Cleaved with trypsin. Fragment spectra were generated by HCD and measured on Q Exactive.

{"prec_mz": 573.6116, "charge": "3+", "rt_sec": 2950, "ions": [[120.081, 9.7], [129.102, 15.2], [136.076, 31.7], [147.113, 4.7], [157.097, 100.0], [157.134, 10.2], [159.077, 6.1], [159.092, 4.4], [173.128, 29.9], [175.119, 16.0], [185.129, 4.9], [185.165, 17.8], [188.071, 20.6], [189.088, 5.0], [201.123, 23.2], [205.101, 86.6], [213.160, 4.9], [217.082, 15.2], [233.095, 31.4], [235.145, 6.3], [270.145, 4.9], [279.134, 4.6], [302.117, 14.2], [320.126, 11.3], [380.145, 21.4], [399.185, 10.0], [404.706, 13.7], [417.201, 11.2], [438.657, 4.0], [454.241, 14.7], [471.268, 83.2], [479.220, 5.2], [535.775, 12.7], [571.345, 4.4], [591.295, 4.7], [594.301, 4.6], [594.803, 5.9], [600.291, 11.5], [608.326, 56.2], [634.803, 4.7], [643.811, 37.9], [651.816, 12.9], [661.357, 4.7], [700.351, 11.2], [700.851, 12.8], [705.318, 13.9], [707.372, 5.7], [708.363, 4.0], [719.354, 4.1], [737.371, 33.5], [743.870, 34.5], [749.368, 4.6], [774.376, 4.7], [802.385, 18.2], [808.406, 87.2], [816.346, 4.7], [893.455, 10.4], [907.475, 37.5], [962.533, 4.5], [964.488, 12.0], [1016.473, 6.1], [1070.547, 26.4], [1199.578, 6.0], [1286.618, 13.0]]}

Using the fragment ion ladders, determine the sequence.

The precursor appears at m/z 573.6116 with charge 3+; its neutral mass is 1717.813 Da.

Start at 19.018 (water plus a proton) and follow the y series from the C-terminus:
y1 175.119: +156.101 = R
y 471.268: +296.149 = an unresolved gap
y 608.326: +137.058 = H
y 737.371: +129.045 = E
y 808.406: +71.035 = A
y 907.475: +99.069 = V
y 1070.547: +163.072 = Y
y 1199.578: +129.031 = E
y 1286.618: +87.040 = S
From the last y ion to the intact peptide (MH+): 432.20 = an unresolved gap

We read the b series from the N-terminus, starting from a proton (1.007):
b2 233.095: +232.088 = perhaps M + T (order unknown)
b3 320.126: +87.031 = S

Between the cleavages of b 320.126 and y 1286.618, by the precursor mass: 113.08 = L/I

These singly charged ions give only part of the sequence: <232.088>SLSEYVAEH<296.149>R. Any L could be I.

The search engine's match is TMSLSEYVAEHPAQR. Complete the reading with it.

TM weighs 232.088, for the gap of 232.088.
PAQ weighs 296.148, for the gap of 296.149.
The peptide's calculated mass is 1717.809 Da.

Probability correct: 99%
Peak labels: y7 = 808.406 | a2 = 205.101 | y4 = 471.268 | y5 = 608.326 | y11^2 = 643.811 | y8 = 907.475 | y13^2 = 743.870 | y6 = 737.371 | imm(Y) = 136.076 | b2 = 233.095 | internal SL-CO = 173.128 | y9 = 1070.547 | internal SL = 201.123 | internal SEY = 380.145 | y1 = 175.119 | internal SE = 217.082 | y8^2 = 454.241 | b3-H2O = 302.117 | y7^2 = 404.706 | y11 = 1286.618 | y12^2 M+1 = 700.851 | y9^2 = 535.775 | y10^2 = 600.291 | b3 = 320.126 | y12^2 = 700.351 | internal SLSE = 417.201 | y10 = 1199.578 | internal SE-CO = 189.088 | y11-H2O^2 = 634.803 | y5-NH3 = 591.295 | y6-H2O = 719.354